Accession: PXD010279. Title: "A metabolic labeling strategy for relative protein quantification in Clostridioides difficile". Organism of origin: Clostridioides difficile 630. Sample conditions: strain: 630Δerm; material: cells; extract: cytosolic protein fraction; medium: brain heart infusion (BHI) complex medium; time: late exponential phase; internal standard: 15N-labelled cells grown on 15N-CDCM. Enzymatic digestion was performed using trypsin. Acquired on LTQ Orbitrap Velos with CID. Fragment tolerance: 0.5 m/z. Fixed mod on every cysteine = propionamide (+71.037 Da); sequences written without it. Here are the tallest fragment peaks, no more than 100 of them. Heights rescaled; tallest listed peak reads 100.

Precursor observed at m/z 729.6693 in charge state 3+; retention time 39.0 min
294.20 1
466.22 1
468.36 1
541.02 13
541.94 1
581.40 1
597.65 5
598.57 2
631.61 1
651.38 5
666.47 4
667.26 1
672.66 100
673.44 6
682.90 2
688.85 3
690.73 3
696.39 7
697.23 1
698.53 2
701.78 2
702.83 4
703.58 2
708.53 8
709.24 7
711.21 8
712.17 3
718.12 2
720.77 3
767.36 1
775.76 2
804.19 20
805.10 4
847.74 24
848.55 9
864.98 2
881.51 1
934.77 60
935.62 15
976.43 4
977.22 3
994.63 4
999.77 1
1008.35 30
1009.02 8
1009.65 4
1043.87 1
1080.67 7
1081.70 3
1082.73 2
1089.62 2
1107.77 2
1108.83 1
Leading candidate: TAM[+15.9949]CSGEGGILPEEKEASYK
Probability: 99%
Modified residues: oxidation on M3 | Calculated monoisotopic mass: 2185.9871 Da | Precursor error: -0.5 ppm | Backbone bonds with an ion: 9 of 19 | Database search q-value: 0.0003 | Organism: Clostridioides difficile | Observed mass: 2185.986 Da
Peaks accounted for:
1080.67: y9
541.02: y9++
711.21: y13++
775.76: y14++
804.19: y15++
847.74: y16++
934.77: y17++
1008.35: y18++
672.66: y18+++
696.39: y19+++
994.63: b10
708.53: y6-NH3
1081.70: y9 isotope